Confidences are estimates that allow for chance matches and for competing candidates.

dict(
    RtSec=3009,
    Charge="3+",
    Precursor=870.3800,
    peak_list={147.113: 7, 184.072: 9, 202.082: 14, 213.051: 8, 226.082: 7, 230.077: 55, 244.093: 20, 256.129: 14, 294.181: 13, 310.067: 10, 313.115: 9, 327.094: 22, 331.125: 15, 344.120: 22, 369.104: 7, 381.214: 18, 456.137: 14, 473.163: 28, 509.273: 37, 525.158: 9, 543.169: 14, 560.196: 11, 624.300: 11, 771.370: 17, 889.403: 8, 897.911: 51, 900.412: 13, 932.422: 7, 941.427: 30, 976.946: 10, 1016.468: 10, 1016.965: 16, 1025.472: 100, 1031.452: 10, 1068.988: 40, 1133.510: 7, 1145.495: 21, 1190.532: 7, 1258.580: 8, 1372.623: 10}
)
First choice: NDNESPASPTSHNINMEFDGASFK - 99%
Calculated monoisotopic mass: 2608.1136 Da | Mass error: +1.7 ppm | Explained intensity: 95% | Bond coverage: 18 of 23 | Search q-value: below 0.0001 | Species: Sulfurospirillum multivorans | Neutral mass: 2608.118 Da | Stretches of unproven order: N1-D2, P9-H12, G20-A21
Interpreted peaks: 147.113 -> y1 | 294.181 -> y2 | 381.214 -> y3 | 509.273 -> y5 | 624.300 -> y6 | 771.370 -> y7 | 900.412 -> y8 | 1031.452 -> y9 | 1145.495 -> y10 | 1258.580 -> y11 | 1372.623 -> y12 | 897.911 -> y16 2+ | 941.427 -> y17 2+ | 976.946 -> y18 2+ | 1025.472 -> y19 2+ | 1068.988 -> y20 2+ | 1133.510 -> y21 2+ | 1190.532 -> y22 2+ | 230.077 -> b2 | 344.120 -> b3 | 473.163 -> b4 | 560.196 -> b5 | 889.403 -> y16-NH3 2+ | 932.422 -> y17-H2O 2+ | 1016.468 -> y19-H2O 2+ | 1016.965 -> y19-NH3 2+ | 213.051 -> b2-NH3 | 327.094 -> b3-NH3 | 456.137 -> b4-NH3 | 543.169 -> b5-NH3 | 202.082 -> a2 | 226.082 -> internal NE-H2O | 244.093 -> internal NE | 256.129 -> internal SPA | 313.115 -> internal NES-H2O | 331.125 -> internal NES

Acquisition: Species listed for the study: Sulfurospirillum multivorans and Sulfurospirillum cavolei NBRC 109482. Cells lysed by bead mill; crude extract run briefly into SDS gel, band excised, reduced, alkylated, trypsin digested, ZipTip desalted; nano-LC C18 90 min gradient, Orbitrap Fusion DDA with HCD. Conditions of this sample: material: cells; extract: crude extract, short SDS gel cleanup. The protein sample was treated with trypsin for digestion. How were the spectra acquired? On Orbitrap Fusion, using HCD.